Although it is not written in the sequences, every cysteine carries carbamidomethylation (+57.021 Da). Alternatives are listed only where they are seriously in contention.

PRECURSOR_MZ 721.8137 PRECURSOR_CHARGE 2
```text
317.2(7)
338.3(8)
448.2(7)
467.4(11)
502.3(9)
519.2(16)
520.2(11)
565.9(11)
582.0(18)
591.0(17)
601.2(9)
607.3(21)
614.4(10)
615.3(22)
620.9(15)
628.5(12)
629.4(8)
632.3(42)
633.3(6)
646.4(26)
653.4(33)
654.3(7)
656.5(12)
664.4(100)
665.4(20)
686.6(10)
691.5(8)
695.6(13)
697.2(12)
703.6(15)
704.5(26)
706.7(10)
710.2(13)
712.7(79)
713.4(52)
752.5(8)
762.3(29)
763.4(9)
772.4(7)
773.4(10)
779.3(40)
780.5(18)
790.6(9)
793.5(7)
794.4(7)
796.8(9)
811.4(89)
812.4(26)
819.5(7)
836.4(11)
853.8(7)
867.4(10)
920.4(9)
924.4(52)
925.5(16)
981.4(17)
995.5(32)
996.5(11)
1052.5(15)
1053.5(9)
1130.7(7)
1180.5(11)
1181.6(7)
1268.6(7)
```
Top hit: DSNMALFGSDTER (confidence 99%)
Molecular formula: C58H91N17O24S
Matched intensity: 60%
Bonds covered: 9 of 12
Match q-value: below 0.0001
Protein match: Actin-modulator (A0A8W8LQ59)
Observed mass: 1441.613 Da
Residues the ladder does not order: D1-S2, D10-E12
Peak annotations: 317.2: b3+, 448.2: b4+, 502.3: y4-H2O+ or b5-NH3+, 519.2: b5+, 520.2: y4+, 607.3: y5+, 614.4: b6-H2O+, 615.3: b6-NH3+, 620.9: y11++, 632.3: b6+, 633.3: b6+ 13C, 664.4: y6+, 665.4: y6+ 13C, 712.7: p-H2O++, 762.3: b7-NH3+, 763.4: b7-NH3+ 13C, 779.3: b7+, 780.5: b7+ 13C, 794.4: y7-NH3+, 811.4: y7+, 812.4: y7+ 13C, 819.5: b8-NH3+, 836.4: b8+, 924.4: y8+, 925.5: y8+ 13C, 995.5: y9+, 996.5: y9+ 13C, 1268.6: b12+

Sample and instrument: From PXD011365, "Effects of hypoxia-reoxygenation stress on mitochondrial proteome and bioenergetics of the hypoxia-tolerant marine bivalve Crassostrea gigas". The origin of the sample is Magallana gigas. Sample conditions: material: gill mitochondria; extract: phosphoprotein-enriched mitochondrial proteins. Enzyme used for proteolysis: trypsin. Spectra were acquired by CID fragmentation. Expect fragment mass errors of up to 0.5 m/z.